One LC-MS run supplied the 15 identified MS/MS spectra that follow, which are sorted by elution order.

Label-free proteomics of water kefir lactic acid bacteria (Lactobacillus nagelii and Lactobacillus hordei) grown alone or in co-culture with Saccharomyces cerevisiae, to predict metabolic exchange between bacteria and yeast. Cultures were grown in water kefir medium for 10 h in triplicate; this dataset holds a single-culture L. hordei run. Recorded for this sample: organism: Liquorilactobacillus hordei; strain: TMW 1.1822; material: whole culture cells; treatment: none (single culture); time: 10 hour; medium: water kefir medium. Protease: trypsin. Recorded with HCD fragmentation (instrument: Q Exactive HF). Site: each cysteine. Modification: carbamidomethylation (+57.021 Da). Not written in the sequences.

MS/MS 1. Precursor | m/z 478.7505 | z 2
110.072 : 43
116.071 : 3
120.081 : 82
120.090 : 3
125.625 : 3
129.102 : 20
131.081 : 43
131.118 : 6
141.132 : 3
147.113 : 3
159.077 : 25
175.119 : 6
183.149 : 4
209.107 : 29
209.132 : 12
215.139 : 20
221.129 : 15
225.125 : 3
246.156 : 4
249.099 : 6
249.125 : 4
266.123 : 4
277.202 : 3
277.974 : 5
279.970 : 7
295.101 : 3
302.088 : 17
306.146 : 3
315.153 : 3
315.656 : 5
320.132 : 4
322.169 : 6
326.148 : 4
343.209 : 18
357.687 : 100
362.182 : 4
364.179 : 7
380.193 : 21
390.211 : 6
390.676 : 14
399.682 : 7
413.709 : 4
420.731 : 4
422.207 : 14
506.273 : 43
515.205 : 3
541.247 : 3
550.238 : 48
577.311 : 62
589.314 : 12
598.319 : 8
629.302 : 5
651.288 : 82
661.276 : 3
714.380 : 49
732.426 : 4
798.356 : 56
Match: LEHAYPRA (0.99)
What each peak is: 110.072 (imm(H)) | 215.139 (a(2)) | 225.125 (b(2)-H2O) | 246.156 (y(2)) | 343.209 (y(3)) | 357.687 (y(6)^2) | 362.182 (b(3)-H2O) | 380.193 (b(3)) | 422.207 (y(7)^2) | 506.273 (y(4)) | 577.311 (y(5))
Likely also present: SAFTCNTR/2 at m/z 478.72, with 159.077 (b(2)) | 175.119 (y(1)) | 306.146 (b(3)) | 390.211 (y(3)) | 550.238 (y(4)) | 651.288 (y(5)) | 798.356 (y(6))

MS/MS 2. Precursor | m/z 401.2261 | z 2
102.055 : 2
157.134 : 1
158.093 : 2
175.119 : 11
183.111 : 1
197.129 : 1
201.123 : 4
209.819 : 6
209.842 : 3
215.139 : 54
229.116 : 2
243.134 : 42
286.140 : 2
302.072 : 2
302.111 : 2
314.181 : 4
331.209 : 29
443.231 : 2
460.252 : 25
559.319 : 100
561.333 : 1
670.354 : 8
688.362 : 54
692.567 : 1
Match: IEVEGVR (0.99)
What each peak is: 102.055 (imm(E)) | 158.093 (y(1)-NH3) | 175.119 (y(1)) | 201.123 (int(EV-CO)) | 215.139 (a(2)) | 229.116 (int(EV)) | 243.134 (b(2)) | 286.140 (int(VEG)) | 314.181 (y(3)-NH3) | 331.209 (y(3)) | 460.252 (y(4)) | 559.319 (y(5)) | 670.354 (y(6)-H2O) | 688.362 (y(6))

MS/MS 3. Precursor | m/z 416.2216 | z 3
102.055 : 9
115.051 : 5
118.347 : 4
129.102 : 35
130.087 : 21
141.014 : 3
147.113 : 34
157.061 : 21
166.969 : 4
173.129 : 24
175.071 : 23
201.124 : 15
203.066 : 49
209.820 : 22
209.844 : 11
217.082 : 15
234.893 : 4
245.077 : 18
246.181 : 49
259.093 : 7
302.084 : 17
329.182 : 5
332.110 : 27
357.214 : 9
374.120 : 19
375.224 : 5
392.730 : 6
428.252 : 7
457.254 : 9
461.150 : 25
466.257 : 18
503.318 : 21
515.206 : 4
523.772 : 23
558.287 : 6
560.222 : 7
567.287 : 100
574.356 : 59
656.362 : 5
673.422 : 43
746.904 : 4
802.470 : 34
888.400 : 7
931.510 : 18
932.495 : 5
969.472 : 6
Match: ISDEEVAKEVK (0.99)
What each peak is: 102.055 (imm(E)) | 129.102 (y(1)-H2O) | 130.087 (y(1)-NH3) | 147.113 (y(1)) | 173.129 (a(2)) | 175.071 (int(SD-CO)) | 201.124 (b(2)) | 203.066 (int(SD)) | 217.082 (int(DE-CO)) | 245.077 (int(DE)) | 246.181 (y(2)) | 259.093 (int(EE)) | 329.182 (int(AKE)) | 332.110 (int(SDE)) | 357.214 (y(3)-H2O) | 374.120 (int(DEE)) | 375.224 (y(3)) | 392.730 (y(7)-H2O^2) | 428.252 (int(EVAK)) | 457.254 (y(8)-H2O^2) | 461.150 (int(SDEE)) | 466.257 (y(8)^2) | 503.318 (y(4)) | 523.772 (y(9)^2) | 558.287 (y(10)-H2O^2) | 567.287 (y(10)^2) | 574.356 (y(5)) | 673.422 (y(6)) | 802.470 (y(7)) | 931.510 (y(8))

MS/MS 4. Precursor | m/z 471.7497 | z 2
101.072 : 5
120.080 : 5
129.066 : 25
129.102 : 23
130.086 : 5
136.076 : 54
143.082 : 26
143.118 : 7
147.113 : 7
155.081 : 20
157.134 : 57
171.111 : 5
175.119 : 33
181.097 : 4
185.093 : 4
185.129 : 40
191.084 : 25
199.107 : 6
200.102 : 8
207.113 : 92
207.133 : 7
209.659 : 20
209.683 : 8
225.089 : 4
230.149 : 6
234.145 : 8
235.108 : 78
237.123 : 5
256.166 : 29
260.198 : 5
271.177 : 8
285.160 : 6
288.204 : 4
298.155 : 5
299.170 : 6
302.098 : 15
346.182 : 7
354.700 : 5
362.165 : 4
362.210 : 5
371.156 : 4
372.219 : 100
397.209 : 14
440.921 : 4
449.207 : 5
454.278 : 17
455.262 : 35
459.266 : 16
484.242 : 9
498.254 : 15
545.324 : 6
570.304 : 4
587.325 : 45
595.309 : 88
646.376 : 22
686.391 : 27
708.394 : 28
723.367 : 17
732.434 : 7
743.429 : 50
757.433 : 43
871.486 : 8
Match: AYLPTYSK (0.99)
What each peak is: 129.102 (y(1)-H2O) | 130.086 (y(1)-NH3) | 136.076 (imm(Y)) | 147.113 (y(1)) | 207.113 (a(2)) | 234.145 (y(2)) | 235.108 (b(2)) | 298.155 (y(5)^2) | 354.700 (y(6)^2) | 397.209 (y(3)) | 498.254 (y(4)) | 595.309 (y(5)) | 708.394 (y(6))
Likely also present: AGAPTDGLIK/2 at m/z 471.77, with 129.066 (b(2)) | 200.102 (b(3)) | 260.198 (y(2)) | 646.376 (y(6)) | 743.429 (y(7)) | 871.486 (y(9))

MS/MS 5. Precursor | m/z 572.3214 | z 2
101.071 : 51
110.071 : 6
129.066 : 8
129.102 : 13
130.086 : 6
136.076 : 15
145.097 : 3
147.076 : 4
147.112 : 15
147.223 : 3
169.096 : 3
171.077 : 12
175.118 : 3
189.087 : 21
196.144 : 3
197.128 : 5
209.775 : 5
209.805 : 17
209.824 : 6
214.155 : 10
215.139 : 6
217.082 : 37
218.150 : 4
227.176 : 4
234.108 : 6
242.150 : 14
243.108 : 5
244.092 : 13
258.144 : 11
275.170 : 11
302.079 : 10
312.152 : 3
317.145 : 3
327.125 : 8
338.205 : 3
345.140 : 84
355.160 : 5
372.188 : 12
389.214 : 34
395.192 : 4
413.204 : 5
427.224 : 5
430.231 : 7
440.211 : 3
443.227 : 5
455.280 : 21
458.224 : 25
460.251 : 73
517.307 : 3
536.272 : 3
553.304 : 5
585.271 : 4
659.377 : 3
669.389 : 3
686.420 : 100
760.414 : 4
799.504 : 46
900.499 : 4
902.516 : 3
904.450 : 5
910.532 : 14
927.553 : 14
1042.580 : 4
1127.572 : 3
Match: TDQILLANQK (0.99)
What each peak is: 101.071 (imm(Q)) | 129.102 (y(1)-H2O) | 130.086 (y(1)-NH3) | 147.112 (y(1)) | 189.087 (a(2)) | 214.155 (int(QI-CO)) | 217.082 (b(2)) | 227.176 (int(IL)) | 242.150 (int(QI)) | 243.108 (int(NQ)) | 244.092 (int(DQ)) | 258.144 (y(2)-NH3) | 275.170 (y(2)) | 317.145 (a(3)) | 327.125 (b(3)-H2O) | 345.140 (b(3)) | 372.188 (y(3)-NH3) | 389.214 (y(3)) | 430.231 (a(4)) | 440.211 (b(4)-H2O) | 443.227 (y(4)-NH3) | 458.224 (b(4)) | 460.251 (y(4)) | 669.389 (y(6)-NH3) | 686.420 (y(6)) | 799.504 (y(7)) | 910.532 (y(8)-NH3) | 927.553 (y(8)) | 1042.580 (y(9))

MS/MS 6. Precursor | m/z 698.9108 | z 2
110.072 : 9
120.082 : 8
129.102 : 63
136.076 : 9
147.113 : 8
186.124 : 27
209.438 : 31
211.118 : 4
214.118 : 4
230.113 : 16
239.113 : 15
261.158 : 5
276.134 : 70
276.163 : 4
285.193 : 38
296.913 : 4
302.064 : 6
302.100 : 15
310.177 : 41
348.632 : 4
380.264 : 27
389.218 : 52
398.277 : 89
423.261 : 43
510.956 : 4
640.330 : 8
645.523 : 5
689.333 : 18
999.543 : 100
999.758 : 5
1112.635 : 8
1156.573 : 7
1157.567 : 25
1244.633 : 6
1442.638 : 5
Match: VGKLPSGGDLIVNK (0.90)
What each peak is: 129.102 (a(2)) | 147.113 (y(1)) | 186.124 (int(GK)) | 214.118 (int(VN)) | 261.158 (y(2)) | 285.193 (b(3)) | 380.264 (b(4)-H2O) | 398.277 (b(4)) | 999.543 (y(10)) | 1112.635 (y(11))

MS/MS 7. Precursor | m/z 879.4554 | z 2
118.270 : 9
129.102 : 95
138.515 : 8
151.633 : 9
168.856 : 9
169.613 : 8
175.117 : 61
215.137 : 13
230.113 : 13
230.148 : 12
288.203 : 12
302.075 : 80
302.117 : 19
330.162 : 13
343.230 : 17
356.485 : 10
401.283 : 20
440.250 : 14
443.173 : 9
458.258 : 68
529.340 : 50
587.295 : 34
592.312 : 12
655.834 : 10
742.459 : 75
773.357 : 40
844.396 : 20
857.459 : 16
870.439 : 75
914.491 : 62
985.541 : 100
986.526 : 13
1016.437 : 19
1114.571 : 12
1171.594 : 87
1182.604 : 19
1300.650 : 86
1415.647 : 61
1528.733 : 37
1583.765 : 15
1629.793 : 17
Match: KTLDEGEAGDNVGALLR (0.99)
What each peak is: 175.117 (y(1)) | 215.137 (int(TL)) | 230.148 (b(2)) | 288.203 (y(2)) | 330.162 (int(TLD)) | 343.230 (b(3)) | 401.283 (y(3)) | 440.250 (b(4)-H2O) | 458.258 (b(4)) | 529.340 (y(5)) | 587.295 (b(5)) | 742.459 (y(7)) | 773.357 (b(7)) | 844.396 (b(8)) | 857.459 (y(8)) | 870.439 (p-H2O^2) | 914.491 (y(9)) | 985.541 (y(10)) | 1016.437 (b(10)) | 1114.571 (y(11)) | 1171.594 (y(12)) | 1300.650 (y(13)) | 1415.647 (y(14)) | 1528.733 (y(15)) | 1583.765 (b(16)) | 1629.793 (y(16))

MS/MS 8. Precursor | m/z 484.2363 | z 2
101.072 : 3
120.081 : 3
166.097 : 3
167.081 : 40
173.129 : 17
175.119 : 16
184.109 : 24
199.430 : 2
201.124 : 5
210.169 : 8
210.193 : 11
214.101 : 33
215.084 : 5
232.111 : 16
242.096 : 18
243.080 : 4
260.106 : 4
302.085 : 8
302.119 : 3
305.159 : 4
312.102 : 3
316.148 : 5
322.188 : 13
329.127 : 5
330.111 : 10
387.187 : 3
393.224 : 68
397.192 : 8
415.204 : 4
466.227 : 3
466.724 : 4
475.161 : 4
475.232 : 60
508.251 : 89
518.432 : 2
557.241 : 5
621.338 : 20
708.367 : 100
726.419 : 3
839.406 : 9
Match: QMSLDAFR (0.99)
What each peak is: 101.072 (a(1)) | 120.081 (imm(F)) | 173.129 (int(SL-CO)) | 175.119 (y(1)) | 201.124 (int(SL)) | 232.111 (a(2)) | 242.096 (b(2)-H2O) | 243.080 (b(2)-NH3) | 260.106 (b(2)) | 305.159 (y(2)-NH3) | 316.148 (int(SLD)) | 322.188 (y(2)) | 329.127 (b(3)-H2O) | 330.111 (b(3)-NH3) | 387.187 (int(SLDA)) | 393.224 (y(3)) | 475.232 (p-H2O^2) | 508.251 (y(4)) | 557.241 (b(5)-H2O) | 621.338 (y(5)) | 708.367 (y(6)) | 839.406 (y(7))

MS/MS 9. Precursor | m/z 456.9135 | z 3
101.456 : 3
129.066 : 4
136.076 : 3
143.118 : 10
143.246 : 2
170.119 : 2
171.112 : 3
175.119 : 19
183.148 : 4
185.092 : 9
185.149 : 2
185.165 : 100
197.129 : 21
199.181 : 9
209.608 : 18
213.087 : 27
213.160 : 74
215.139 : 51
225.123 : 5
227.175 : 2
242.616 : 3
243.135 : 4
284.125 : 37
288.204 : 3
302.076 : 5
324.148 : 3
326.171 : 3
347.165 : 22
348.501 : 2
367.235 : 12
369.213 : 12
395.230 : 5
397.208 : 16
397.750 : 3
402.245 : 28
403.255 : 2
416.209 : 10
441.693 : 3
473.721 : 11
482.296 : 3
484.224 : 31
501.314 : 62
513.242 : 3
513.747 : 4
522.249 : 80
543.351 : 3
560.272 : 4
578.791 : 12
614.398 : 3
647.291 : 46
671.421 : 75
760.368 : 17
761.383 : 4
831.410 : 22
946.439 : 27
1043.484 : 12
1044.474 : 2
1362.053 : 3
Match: VILPDALYHGDR (0.99)
What each peak is: 136.076 (imm(Y)) | 175.119 (y(1)) | 185.092 (int(PD-CO)) | 185.165 (a(2)) | 199.181 (int(IL-CO)) | 213.087 (int(PD)) | 213.160 (b(2)) | 227.175 (int(IL)) | 242.616 (y(4)^2) | 284.125 (int(PDA)) | 324.148 (y(5)^2) | 326.171 (int(LPD)) | 347.165 (y(3)) | 348.501 (y(9)^3) | 397.208 (int(LPDA)) | 416.209 (y(7)^2) | 473.721 (y(8)^2) | 484.224 (y(4)) | 513.242 (y(9)-H2O^2) | 513.747 (y(9)-H2O^2 M+1) | 522.249 (y(9)^2) | 560.272 (int(PDALY)) | 578.791 (y(10)^2) | 647.291 (y(5)) | 760.368 (y(6)) | 831.410 (y(7)) | 946.439 (y(8)) | 1043.484 (y(9))
Likely also present: EIGLVNIR/2 at m/z 457.28, with 243.135 (b(2)) | 288.204 (y(2)) | 402.245 (y(3)) | 501.314 (y(4)) | 614.398 (y(5)) | 671.421 (y(6))

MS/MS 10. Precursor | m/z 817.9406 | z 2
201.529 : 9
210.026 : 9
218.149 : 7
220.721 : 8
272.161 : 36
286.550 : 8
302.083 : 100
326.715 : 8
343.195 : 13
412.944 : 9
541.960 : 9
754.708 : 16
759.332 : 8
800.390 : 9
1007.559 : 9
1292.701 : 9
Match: SAIAVDANTGQILYAK (0.90)
What each peak is: 218.149 (y(2)) | 272.161 (b(3)) | 343.195 (b(4)) | 1007.559 (y(9)) | 1292.701 (y(12))

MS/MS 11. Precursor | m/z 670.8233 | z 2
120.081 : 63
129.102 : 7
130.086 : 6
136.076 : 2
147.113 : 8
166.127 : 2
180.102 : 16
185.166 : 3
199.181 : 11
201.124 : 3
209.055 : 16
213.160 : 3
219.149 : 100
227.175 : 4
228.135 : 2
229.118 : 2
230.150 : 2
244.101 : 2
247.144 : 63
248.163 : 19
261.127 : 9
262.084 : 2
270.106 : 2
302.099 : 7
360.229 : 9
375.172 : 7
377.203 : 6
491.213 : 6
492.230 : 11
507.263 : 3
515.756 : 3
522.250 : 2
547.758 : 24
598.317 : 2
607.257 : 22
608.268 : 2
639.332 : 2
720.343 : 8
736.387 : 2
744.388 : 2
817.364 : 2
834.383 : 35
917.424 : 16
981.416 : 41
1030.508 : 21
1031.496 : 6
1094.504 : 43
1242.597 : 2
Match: FVIM[+15.9949]NLDDETK (0.99)
What each peak is: 120.081 (imm(F)) | 129.102 (y(1)-H2O) | 130.086 (y(1)-NH3) | 147.113 (y(1)) | 185.166 (int(VI-CO)) | 201.124 (int(LD-CO)) | 213.160 (int(VI)) | 219.149 (a(2)) | 228.135 (int(NL)) | 229.118 (int(LD)) | 230.150 (y(2)-H2O) | 247.144 (b(2)) | 248.163 (y(2)) | 261.127 (int(IM[+15.9949])) | 262.084 (int(M[+15.9949]N)) | 360.229 (b(3)) | 375.172 (int(IM[+15.9949]N)) | 377.203 (y(3)) | 491.213 (y(8)^2) | 492.230 (y(4)) | 507.263 (b(4)) | 515.756 (y(9)-CH4SO^2) | 547.758 (y(9)^2) | 607.257 (y(5)) | 720.343 (y(6)) | 817.364 (y(7)-NH3) | 834.383 (y(7)) | 917.424 (y(8)-CH4SO) | 981.416 (y(8)) | 1030.508 (y(9)-CH4SO) | 1094.504 (y(9))

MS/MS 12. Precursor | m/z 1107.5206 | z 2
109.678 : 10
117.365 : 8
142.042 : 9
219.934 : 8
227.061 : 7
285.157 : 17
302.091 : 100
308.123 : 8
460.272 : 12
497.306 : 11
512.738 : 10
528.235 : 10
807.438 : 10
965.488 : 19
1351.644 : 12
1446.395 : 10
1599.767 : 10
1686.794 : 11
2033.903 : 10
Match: LGDNQSFTQEEGTAFEAIEK (0.90)
What each peak is: 460.272 (y(4)) | 528.235 (b(5)) | 807.438 (y(7)) | 965.488 (y(9)) | 1351.644 (y(12)) | 1599.767 (y(14)) | 1686.794 (y(15))

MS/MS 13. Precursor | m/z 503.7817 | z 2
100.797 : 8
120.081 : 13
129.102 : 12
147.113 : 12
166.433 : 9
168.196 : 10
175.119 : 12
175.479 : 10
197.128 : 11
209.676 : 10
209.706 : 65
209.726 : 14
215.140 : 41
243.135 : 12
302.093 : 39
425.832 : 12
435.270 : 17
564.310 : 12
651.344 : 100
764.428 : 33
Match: ELISEFIR (0.99)
What each peak is: 120.081 (imm(F)) | 175.119 (y(1)) | 215.140 (a(2)) | 243.135 (b(2)) | 435.270 (y(3)) | 564.310 (y(4)) | 651.344 (y(5)) | 764.428 (y(6))

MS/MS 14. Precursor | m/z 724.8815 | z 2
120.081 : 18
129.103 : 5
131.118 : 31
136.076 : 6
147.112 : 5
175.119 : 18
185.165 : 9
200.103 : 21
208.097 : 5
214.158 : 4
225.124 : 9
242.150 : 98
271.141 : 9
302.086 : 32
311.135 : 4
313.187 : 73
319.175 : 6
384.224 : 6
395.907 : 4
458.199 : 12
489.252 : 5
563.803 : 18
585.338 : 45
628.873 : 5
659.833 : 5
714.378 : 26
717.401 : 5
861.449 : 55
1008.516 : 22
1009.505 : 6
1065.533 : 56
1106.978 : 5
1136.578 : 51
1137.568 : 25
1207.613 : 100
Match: IQAAGFFEPIAER (0.99)
What each peak is: 120.081 (imm(F)) | 175.119 (y(1)) | 200.103 (int(QA)) | 214.158 (a(2)) | 225.124 (b(2)-NH3) | 242.150 (b(2)) | 271.141 (int(QAA)) | 313.187 (b(3)) | 384.224 (b(4)) | 585.338 (y(5)) | 659.833 (y(12)-NH3^2) | 714.378 (y(6)) | 861.449 (y(7)) | 1008.516 (y(8)) | 1065.533 (y(9)) | 1136.578 (y(10)) | 1207.613 (y(11))

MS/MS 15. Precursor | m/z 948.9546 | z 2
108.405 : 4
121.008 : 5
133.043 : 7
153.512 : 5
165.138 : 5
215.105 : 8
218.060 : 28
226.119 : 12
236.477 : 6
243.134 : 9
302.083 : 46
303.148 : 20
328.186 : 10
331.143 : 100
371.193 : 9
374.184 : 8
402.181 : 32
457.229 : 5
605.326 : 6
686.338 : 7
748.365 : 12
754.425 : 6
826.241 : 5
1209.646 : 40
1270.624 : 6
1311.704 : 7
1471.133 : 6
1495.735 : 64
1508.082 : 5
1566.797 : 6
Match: CGLAPQFAELEELYEK (0.90)
What each peak is: 133.043 (a(1)) | 218.060 (b(2)) | 226.119 (int(PQ)) | 243.134 (int(EL)) | 303.148 (a(3)) | 331.143 (b(3)) | 374.184 (a(4)) | 402.181 (b(4)) | 748.365 (y(12)^2) | 1270.624 (y(10)) | 1495.735 (y(12))
Likely also present: DVLEQTPPELAADIIDR/2 at m/z 947.99, with 215.105 (b(2)) | 328.186 (b(3)) | 457.229 (b(4)) | 686.338 (b(6)) | 1209.646 (y(11))